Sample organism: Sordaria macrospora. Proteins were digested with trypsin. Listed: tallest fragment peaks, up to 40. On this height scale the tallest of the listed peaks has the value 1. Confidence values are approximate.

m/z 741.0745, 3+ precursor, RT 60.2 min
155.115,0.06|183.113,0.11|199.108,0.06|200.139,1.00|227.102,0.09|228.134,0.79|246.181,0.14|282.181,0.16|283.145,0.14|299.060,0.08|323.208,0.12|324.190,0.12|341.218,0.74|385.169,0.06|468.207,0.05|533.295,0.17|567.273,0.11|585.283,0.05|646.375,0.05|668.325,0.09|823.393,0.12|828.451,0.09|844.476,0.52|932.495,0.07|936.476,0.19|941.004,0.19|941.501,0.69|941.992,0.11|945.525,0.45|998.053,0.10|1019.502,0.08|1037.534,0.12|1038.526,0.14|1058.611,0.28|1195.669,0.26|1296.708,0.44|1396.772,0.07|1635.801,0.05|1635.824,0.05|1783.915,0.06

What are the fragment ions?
[(246.181, "y2 +VK"), (533.295, "y5 +GTE"), (646.375, "y6 +I"), (844.476, "y8 +PT"), (945.525, "y9 +T"), (1058.611, "y10 +L"), (1195.669, "y11 +H"), (1296.708, "y12 +T"), (941.004, "y18^2"), (228.134, "b2 +NL"), (341.218, "b3 +L"), (932.495, "y18-NH3^2"), (323.208, "b3-H2O"), (324.190, "b3-NH3"), (200.139, "a2"), (199.108, "internal-TP"), (227.102, "internal-PE"), (385.169, "internal-PEGT"), (585.283, "internal-PEGTTV")]

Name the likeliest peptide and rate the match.
NLLPEGTTVTHLTPTIGTEVK
Probability correct: 99%